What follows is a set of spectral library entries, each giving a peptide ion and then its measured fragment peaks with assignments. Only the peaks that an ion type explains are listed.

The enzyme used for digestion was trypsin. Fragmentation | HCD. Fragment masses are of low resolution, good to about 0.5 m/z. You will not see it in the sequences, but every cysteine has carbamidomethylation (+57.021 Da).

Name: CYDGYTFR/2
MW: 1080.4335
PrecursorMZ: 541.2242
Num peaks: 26
120.11 5 F immonium
133.07 38 a_1
136.05 44 Y immonium
158.09 8 y_1-NH3
175.12 23 y_1
296.10 100 a_2
305.11 16 y_2-NH3
322.11 15 y_2 or y_5²⁺
324.07 5 b_2
405.10 3 y_3-H2O
406.20 9 y_3-NH3
421.03 4 b_3-H2O
423.18 23 y_3
439.08 5 b_3
586.27 10 y_4
587.23 3 y_4 M+1
625.27 3 y_5-H2O
626.20 3 y_5-NH3
643.29 94 y_5
644.31 27 y_5 M+1
740.30 7 y_6-H2O
741.23 9 y_6-NH3
758.30 100 y_6
759.26 33 y_6 M+1
921.40 24 y_7
922.33 12 y_7 M+1
ID confidence: secure

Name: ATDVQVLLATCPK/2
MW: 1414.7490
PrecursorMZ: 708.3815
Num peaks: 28
129.05 23 y_1-H2O
145.08 18 a_2
147.01 18 y_1
155.05 43 b_2-H2O
173.08 14 b_2
226.17 16 y_2-H2O
244.12 96 y_2
270.11 100 b_3-H2O
288.06 74 b_3
359.08 27 a_4
386.16 11 y_3-H2O
387.07 25 b_4 or y_3-NH3
404.15 73 y_3
497.17 10 b_5-H2O
505.25 42 y_4
506.19 15 y_4 M+1
515.23 14 b_5
576.23 58 y_5
577.25 18 y_5 M+1
689.30 49 y_6
690.27 14 y_6 M+1
802.39 86 y_7
803.33 20 y_7 M+1
901.44 66 y_8
902.38 14 y_8 M+1
1012.51 30 b_10
1029.54 40 y_9
1030.56 21 y_9 M+1
ID confidence: secure

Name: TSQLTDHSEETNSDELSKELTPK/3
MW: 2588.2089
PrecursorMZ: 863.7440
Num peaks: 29
147.05 16 y_1
161.08 14 a_2
188.92 12 b_2
226.16 29 y_2-H2O
244.11 100 y_2
299.13 18 b_3-H2O
317.06 14 b_3
345.11 24 y_3
430.14 10 b_4
440.20 15 y_4-H2O
454.26 10 y_12³⁺
587.27 14 y_5
606.19 11 b_11-H2O²⁺
715.36 17 y_6
783.29 16 b_7
802.35 32 y_7
803.32 16 y_7 M+1
830.21 9 y_22³⁺
870.26 10 b_8
915.51 12 y_8
972.30 11 y_17²⁺
999.37 21 b_9
1044.55 15 y_9
1128.42 18 b_10
1137.40 13 y_20²⁺
1229.41 21 b_11
1246.50 24 y_11
1360.59 27 y_12
1590.69 11 y_14
ID confidence: secure

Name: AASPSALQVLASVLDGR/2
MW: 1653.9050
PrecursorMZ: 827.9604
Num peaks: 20
157.09 17 y_1-H2O
230.02 16 b_3
232.09 57 y_2
347.04 11 y_3
460.15 11 y_4
646.20 24 y_6
717.26 66 y_7
718.21 18 y_7 M+1
830.37 85 y_8
831.28 17 y_8 M+1
929.49 49 y_9
930.50 13 y_9 M+1
1057.58 100 y_10
1058.54 25 y_10 M+1
1170.58 48 y_11
1171.72 19 y_11 M+1
1241.63 15 y_12
1242.75 11 y_12 M+1
1328.77 19 y_13
1425.59 21 y_14
ID confidence: secure

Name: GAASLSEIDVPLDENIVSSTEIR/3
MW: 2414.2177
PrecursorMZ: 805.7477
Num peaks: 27
175.06 16 y_1
200.10 8 b_3
244.06 11 b_6²⁺
271.09 6 y_2-NH3
288.18 22 y_2
372.18 7 a_5
382.14 6 b_5-H2O
598.16 7 b_7-H2O
605.29 14 y_5
606.30 6 y_5 M+1
692.29 72 y_6
693.32 22 y_6 M+1
773.31 8 y_7-H2O
791.41 100 y_7
792.35 54 y_7 M+1
844.42 7 b_9
900.33 7 y_16²⁺
904.47 12 y_8
943.46 16 b_10
944.36 7 b_10 M+1
1018.62 13 y_9
1019.47 8 y_9 M+1
1147.42 6 y_10
1262.53 15 y_11
1263.56 9 y_11 M+1
1375.68 6 y_12
1472.72 10 y_13
ID confidence: secure

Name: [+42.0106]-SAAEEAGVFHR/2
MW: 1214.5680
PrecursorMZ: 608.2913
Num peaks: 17
120.05 37 F immonium
130.01 46 b_1
175.08 53 y_1
182.99 81 b_2-H2O
201.09 72 b_2
244.04 43 a_3
272.09 67 b_3
400.98 38 b_4
408.28 28 y_7²⁺
459.14 21 y_3
558.17 33 y_4
615.22 100 y_5
686.28 32 y_6
815.30 72 y_7
926.29 29 y_8-H2O
944.31 80 y_8
1015.37 43 y_9
ID confidence: secure